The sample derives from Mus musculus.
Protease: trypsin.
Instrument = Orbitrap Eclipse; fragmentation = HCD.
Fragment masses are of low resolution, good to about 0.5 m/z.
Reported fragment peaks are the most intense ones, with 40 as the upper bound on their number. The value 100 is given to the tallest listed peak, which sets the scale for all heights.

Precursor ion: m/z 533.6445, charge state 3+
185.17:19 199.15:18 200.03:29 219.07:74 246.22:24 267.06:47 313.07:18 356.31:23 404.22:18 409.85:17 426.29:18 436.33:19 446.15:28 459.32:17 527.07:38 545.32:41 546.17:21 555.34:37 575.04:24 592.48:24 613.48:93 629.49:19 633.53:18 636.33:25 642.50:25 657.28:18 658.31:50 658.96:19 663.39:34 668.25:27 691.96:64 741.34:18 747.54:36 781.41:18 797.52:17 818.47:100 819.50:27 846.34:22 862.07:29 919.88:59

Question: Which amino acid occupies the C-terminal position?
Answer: Residue: lysine (K).

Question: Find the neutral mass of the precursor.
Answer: Neutral mass = 3 × (m/z − 1.00728) = 1597.912 Da.

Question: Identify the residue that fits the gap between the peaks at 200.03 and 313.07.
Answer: The residue mass of leucine or isoleucine (L/I) is 113.08, which matches the gap of 113.04.

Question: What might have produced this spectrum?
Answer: AQIIELLC(+57.02)IVDALK
Confidence: 0.99
Other candidates: none in contention

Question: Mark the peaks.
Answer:
mz,ion
446.15,y4
545.32,y5
658.31,y6
818.47,y7
409.85,y7++
200.03,b2
313.07,b3
426.29,b4
555.34,b5
668.25,b6
781.41,b7
819.50,y7 isotope